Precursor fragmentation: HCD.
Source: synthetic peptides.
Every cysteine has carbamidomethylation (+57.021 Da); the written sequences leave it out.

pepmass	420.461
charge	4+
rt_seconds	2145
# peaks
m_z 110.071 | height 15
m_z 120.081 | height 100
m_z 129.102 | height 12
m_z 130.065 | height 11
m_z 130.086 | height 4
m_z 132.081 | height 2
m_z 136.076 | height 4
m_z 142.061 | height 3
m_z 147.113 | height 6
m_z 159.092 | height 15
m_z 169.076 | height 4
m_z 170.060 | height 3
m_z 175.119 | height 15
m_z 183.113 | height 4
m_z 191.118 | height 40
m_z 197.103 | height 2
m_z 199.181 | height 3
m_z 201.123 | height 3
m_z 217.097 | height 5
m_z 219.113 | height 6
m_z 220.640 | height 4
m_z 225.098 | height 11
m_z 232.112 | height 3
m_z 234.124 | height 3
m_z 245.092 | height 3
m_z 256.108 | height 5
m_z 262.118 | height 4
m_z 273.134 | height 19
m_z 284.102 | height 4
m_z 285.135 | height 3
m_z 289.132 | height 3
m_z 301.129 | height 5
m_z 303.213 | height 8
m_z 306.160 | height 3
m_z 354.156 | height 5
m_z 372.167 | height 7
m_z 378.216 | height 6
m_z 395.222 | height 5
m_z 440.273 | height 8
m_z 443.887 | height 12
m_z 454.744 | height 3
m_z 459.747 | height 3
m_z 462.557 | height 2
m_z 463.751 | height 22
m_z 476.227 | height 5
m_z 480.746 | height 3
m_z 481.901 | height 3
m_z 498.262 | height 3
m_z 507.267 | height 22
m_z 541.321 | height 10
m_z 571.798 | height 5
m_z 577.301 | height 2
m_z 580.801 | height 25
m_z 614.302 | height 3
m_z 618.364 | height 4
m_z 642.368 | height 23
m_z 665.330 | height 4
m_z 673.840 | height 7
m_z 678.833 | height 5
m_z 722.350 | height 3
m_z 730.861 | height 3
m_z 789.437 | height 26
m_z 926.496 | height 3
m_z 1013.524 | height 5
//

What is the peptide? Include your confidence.
AFNWFSHFTTHKR
Match confidence: 99%

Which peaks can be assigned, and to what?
{"120.08": "imm(F)", "191.12": "a2", "789.44": "y6", "580.80": "y9^2+", "642.37": "y5", "463.75": "y7^2+", "507.27": "y8^2+", "273.13": "internal NW-CO", "110.07": "imm(H)", "159.09": "imm(W)", "175.12": "y1", "225.10": "internal SH", "541.32": "y4", "440.27": "y3", "303.21": "y2", "673.84": "y10^2+", "372.17": "internal FSH", "219.11": "b2", "571.80": "y9-H2O^2+", "301.13": "internal NW", "395.22": "y6^2+", "1013.52": "y8", "354.16": "internal FSH-H2O", "262.12": "internal FN", "665.33": "y10-NH3^2+", "220.64": "y3^2+", "926.50": "y7", "454.74": "y7-H2O^2+", "730.86": "y11^2+", "722.35": "y11-NH3^2+", "285.14": "internal HF", "234.12": "internal FN-CO", "498.26": "y8-H2O^2+", "197.10": "internal SH-CO"}

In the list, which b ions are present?
b2.